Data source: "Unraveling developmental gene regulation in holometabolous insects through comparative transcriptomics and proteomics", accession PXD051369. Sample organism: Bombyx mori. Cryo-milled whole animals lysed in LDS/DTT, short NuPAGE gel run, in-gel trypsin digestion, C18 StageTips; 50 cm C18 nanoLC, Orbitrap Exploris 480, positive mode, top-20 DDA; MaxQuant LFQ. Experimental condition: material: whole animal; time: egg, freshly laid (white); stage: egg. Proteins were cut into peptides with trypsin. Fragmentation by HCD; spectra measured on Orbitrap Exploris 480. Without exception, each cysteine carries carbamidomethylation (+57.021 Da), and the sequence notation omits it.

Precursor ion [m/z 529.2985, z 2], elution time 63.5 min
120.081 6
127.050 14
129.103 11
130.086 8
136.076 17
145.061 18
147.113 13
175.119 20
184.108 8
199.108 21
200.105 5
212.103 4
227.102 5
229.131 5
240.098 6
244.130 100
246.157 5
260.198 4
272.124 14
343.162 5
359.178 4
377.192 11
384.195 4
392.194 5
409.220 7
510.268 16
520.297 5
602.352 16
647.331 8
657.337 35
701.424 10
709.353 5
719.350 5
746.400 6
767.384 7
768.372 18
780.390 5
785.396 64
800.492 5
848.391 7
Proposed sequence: QEVVGVDALK
How sure: fairly confident
Intensity explained: 16%; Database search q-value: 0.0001; Protein: TUG ubiquitin-like domain-containing protein (A0A8R2GAD7)
Ion assignments:
147.113: y(1)
260.198: y(2)
602.352: y(6)
701.424: y(7)
800.492: y(8)
129.103: y(1)-H2O
130.086: y(1)-NH3
240.098: b(2)-H2O
709.353: b(7)-H2O
780.390: b(8)-H2O
520.297: prec-H2O++